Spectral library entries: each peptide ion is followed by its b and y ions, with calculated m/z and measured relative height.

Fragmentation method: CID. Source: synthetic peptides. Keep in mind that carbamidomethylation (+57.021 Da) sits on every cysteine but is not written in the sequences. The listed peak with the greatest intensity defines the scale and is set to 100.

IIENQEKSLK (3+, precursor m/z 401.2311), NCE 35
x=147.113 y=8 [y1]
x=227.175 y=34 [b2]
x=260.197 y=6 [y2]
x=302.687 y=2 [y5^2]
x=347.229 y=26 [y3]
x=356.218 y=6 [b3]
x=366.716 y=4 [y6^2]
x=423.738 y=8 [y7^2]
x=428.232 y=4 [b7^2]
x=470.261 y=20 [b4]
x=471.748 y=8 [b8^2]
x=475.324 y=2 [y4]
x=488.259 y=93 [y8^2]
x=528.290 y=4 [b9^2]
x=544.801 y=100 [y9^2]
x=604.366 y=1 [y5]
x=846.468 y=2 [y7]
x=942.489 y=2 [b8]

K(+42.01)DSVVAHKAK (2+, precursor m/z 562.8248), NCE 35
x=218.150 y=3 [y2]
x=286.140 y=16 [b2]
x=327.208 y=1 [y6^2]
x=346.245 y=7 [y3]
x=373.172 y=6 [b3]
x=420.259 y=8 [y8^2]
x=454.253 y=14 [b8^2]
x=472.240 y=4 [b4]
x=483.304 y=8 [y4]
x=489.772 y=7 [b9^2]
x=554.341 y=100 [y5]
x=571.309 y=2 [b5]
x=642.346 y=2 [b6]
x=653.409 y=19 [y6]
x=752.478 y=5 [y7]
x=779.405 y=9 [b7]
x=839.510 y=26 [y8]
x=907.500 y=9 [b8]
x=954.537 y=5 [y9]
x=978.537 y=5 [b9]

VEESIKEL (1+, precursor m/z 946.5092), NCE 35
x=358.161 y=7 [b3]
x=389.239 y=23 [y3]
x=445.193 y=8 [b4]
x=502.324 y=7 [y4]
x=558.277 y=23 [b5]
x=589.356 y=14 [y5]
x=686.372 y=9 [b6]
x=718.398 y=15 [y6]
x=815.415 y=100 [b7]
x=847.441 y=2 [y7]

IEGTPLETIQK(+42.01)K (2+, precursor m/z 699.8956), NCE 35
x=243.134 y=9 [b2]
x=300.155 y=2 [b3]
x=317.218 y=3 [y2]
x=401.203 y=16 [b4]
x=445.277 y=4 [y3]
x=499.798 y=17 [y8^2]
x=550.322 y=2 [y9^2]
x=558.361 y=4 [y4]
x=578.832 y=8 [y10^2]
x=611.340 y=2 [b6]
x=643.354 y=4 [y11^2]
x=659.409 y=12 [y5]
x=740.383 y=2 [b7]
x=788.451 y=9 [y6]
x=841.430 y=1 [b8]
x=901.535 y=2 [y7]
x=954.514 y=2 [b9]
x=998.588 y=100 [y8]
x=1082.573 y=2 [b10]
x=1099.636 y=2 [y9]
x=1156.657 y=18 [y10]
x=1252.678 y=3 [b11]

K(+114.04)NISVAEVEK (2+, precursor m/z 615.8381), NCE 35
x=276.155 y=9 [y2]
x=357.188 y=15 [b2]
x=375.224 y=20 [y3]
x=470.272 y=44 [b3]
x=494.769 y=1 [y9^2]
x=504.266 y=14 [y4]
x=542.785 y=2 [b9^2]
x=557.304 y=8 [b4]
x=575.304 y=44 [y5]
x=656.373 y=19 [b5]
x=674.372 y=21 [y6]
x=727.410 y=8 [b6]
x=761.404 y=100 [y7]
x=856.452 y=16 [b7]
x=874.488 y=74 [y8]
x=955.521 y=15 [b8]
x=988.531 y=14 [y9]
x=1084.563 y=11 [b9]

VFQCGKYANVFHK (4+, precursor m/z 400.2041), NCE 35
x=247.144 y=6 [b2]
x=265.658 y=2 [y4^2]
x=375.203 y=1 [b3]
x=408.538 y=1 [y10^3]
x=431.240 y=4 [y3]
x=439.730 y=14 [y7^2]
x=451.224 y=47 [y11^3]
x=484.568 y=1 [b12^3]
x=500.247 y=100 [y12^3]
x=503.777 y=1 [y8^2]
x=532.288 y=2 [y9^2]
x=534.750 y=2 [b9^2]
x=535.233 y=3 [b4]
x=612.303 y=11 [y10^2]

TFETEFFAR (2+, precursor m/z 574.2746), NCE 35
x=175.119 y=2 [y1]
x=246.156 y=6 [y2]
x=249.123 y=30 [b2]
x=378.166 y=12 [b3]
x=393.224 y=14 [y3]
x=450.217 y=3 [y7^2]
x=479.214 y=7 [b4]
x=523.751 y=5 [y8^2]
x=540.293 y=29 [y4]
x=608.256 y=9 [b5]
x=669.336 y=16 [y5]
x=755.325 y=6 [b6]
x=770.383 y=46 [y6]
x=899.426 y=100 [y7]
x=902.393 y=4 [b7]
x=973.430 y=3 [b8]

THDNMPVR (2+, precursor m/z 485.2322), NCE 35
x=175.119 y=5 [y1]
x=239.114 y=40 [b2]
x=274.187 y=1 [y2]
x=300.116 y=1 [b5^2]
x=354.141 y=13 [b3]
x=371.240 y=25 [y3]
x=434.708 y=45 [y7^2]
x=468.184 y=24 [b4]
x=502.281 y=8 [y4]
x=599.224 y=11 [b5]
x=616.324 y=23 [y5]
x=731.350 y=100 [y6]
x=795.345 y=6 [b7]

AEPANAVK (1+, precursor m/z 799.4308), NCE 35
x=317.218 y=2 [y3]
x=431.261 y=4 [y4]
x=483.220 y=2 [b5]
x=554.257 y=12 [b6]
x=599.351 y=100 [y6]
x=653.325 y=17 [b7]

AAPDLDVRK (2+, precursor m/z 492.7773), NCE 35
x=402.282 y=5 [y3]
x=421.740 y=100 [y7^2]
x=457.259 y=3 [y8^2]
x=517.309 y=2 [y4]
x=583.272 y=2 [b6]
x=630.393 y=5 [y5]
x=745.420 y=1 [y6]
x=838.442 y=2 [b8]
x=842.473 y=5 [y7]

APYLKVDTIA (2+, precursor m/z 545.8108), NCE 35
x=169.097 y=4 [b2]
x=203.139 y=4 [y2]
x=304.187 y=1 [y3]
x=332.160 y=7 [b3]
x=394.221 y=5 [b7^2]
x=419.214 y=3 [y4]
x=444.745 y=5 [b8^2]
x=445.245 y=16 [b4]
x=461.766 y=15 [y8^2]
x=501.287 y=100 [b9^2]
x=510.292 y=55 [y9^2]
x=518.282 y=31 [y5]
x=573.340 y=11 [b5]
x=646.377 y=16 [y6]
x=672.408 y=5 [b6]
x=759.461 y=12 [y7]
x=787.435 y=11 [b7]
x=888.483 y=31 [b8]
x=922.524 y=24 [y8]
x=1001.567 y=5 [b9]

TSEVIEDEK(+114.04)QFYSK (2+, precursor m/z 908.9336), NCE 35
x=318.130 y=9 [b3]
x=397.208 y=22 [y3]
x=417.198 y=18 [b4]
x=530.282 y=12 [b5]
x=544.277 y=31 [y4]
x=637.299 y=1 [b10^2]
x=644.296 y=12 [y9^2]
x=659.325 y=8 [b6]
x=672.335 y=28 [y5]
x=700.838 y=11 [y10^2]
x=710.833 y=2 [b11^2]
x=750.372 y=15 [y11^2]
x=774.352 y=12 [b7]
x=792.365 y=4 [b12^2]
x=814.894 y=14 [y12^2]
x=835.881 y=3 [b13^2]
x=858.410 y=6 [y13^2]
x=914.473 y=9 [y6]
x=1043.516 y=35 [y7]
x=1145.532 y=15 [b9]
x=1158.543 y=70 [y8]
x=1273.591 y=17 [b10]
x=1287.585 y=100 [y9]
x=1400.669 y=58 [y10]
x=1420.659 y=20 [b11]
x=1499.738 y=6 [y11]
x=1583.722 y=23 [b12]
x=1628.780 y=1 [y12]
x=1670.754 y=9 [b13]

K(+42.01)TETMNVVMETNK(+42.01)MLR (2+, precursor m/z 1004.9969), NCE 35
x=401.203 y=5 [b3]
x=419.243 y=14 [y3]
x=502.251 y=3 [b4]
x=589.349 y=12 [y4]
x=631.833 y=3 [y10^2]
x=633.291 y=5 [b5]
x=653.805 y=1 [b11^2]
x=688.855 y=1 [y11^2]
x=703.392 y=27 [y5]
x=747.334 y=6 [b6]
x=804.440 y=41 [y6]
x=804.899 y=21 [y13^2]
x=846.403 y=29 [b7]
x=861.399 y=2 [b14^2]
x=869.420 y=4 [y14^2]
x=933.482 y=45 [y7]
x=945.471 y=21 [b8]
x=1064.523 y=96 [y8]
x=1076.511 y=12 [b9]
x=1163.591 y=100 [y9]
x=1205.554 y=8 [b10]
x=1262.660 y=15 [y10]
x=1306.602 y=4 [b11]
x=1376.703 y=27 [y11]
x=1420.645 y=4 [b12]
x=1507.743 y=9 [y12]
x=1590.750 y=9 [b13]
x=1608.791 y=6 [y13]
x=1721.791 y=5 [b14]
x=1737.833 y=5 [y14]
x=1834.875 y=4 [b15]

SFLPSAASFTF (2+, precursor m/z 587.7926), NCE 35
x=166.086 y=3 [y1]
x=235.108 y=20 [b2]
x=267.134 y=12 [y2]
x=348.192 y=39 [b3]
x=414.202 y=11 [y3]
x=445.245 y=4 [b4]
x=501.234 y=38 [y4]
x=532.277 y=20 [b5]
x=572.271 y=45 [y5]
x=603.314 y=23 [b6]
x=643.309 y=7 [y6]
x=674.351 y=66 [b7]
x=730.341 y=4 [y7]
x=761.383 y=15 [b8]
x=827.393 y=100 [y8]
x=908.451 y=7 [b9]
x=940.477 y=2 [y9]
x=1009.499 y=18 [b10]